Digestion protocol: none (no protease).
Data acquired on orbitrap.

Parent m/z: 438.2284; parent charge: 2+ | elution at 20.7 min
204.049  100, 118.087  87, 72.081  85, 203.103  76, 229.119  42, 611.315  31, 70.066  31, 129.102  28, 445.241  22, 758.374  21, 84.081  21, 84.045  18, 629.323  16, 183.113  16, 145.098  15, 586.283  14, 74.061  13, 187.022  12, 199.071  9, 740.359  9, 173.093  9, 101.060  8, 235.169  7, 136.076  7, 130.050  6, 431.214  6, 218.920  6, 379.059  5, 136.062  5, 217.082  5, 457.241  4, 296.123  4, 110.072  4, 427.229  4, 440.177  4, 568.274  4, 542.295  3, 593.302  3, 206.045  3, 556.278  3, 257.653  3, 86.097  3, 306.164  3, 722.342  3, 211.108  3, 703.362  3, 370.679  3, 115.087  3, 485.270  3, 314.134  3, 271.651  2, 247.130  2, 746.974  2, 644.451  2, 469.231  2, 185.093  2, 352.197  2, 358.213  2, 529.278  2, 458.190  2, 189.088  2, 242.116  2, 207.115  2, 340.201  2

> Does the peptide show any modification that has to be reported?
No, none.

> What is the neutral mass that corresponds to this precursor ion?
It is 874.442 Da, since (m/z − 1.00728) × 2 gives that value.

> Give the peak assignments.
y1 +V 118.087, y2 +E 247.130, y4 +PS 431.214, y7 +KGS 703.362, b2 +TA 173.093, b4 +KG 358.213, b5 +S 445.241, b6 +P 542.295, b6²⁺ 271.651, b7 +S 629.323, b8 +E 758.374, y2-H2O 229.119, b4-H2O 340.201, b5-H2O 427.229, b7-H2O 611.315, b7-H2O²⁺ 306.164, b8-H2O 740.359, b8-H2O²⁺ 370.679, a1 74.061, a2 145.098, internal SP 185.093, internal SE-CO 189.088, internal SE-H2O 199.071, internal SE 217.082, internal GSP 242.116, internal PSE-H2O 296.123, internal PSE 314.134, imm(P) 70.066, imm(V) 72.081, imm(E-H2O) 84.045, imm(K-NH3) 84.081

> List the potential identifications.
- TAKGSPSEV, 0.99

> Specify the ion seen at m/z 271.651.
mz=271.651; ion=b6²⁺; description=the first 6 residues (TAKGSP), charge 2+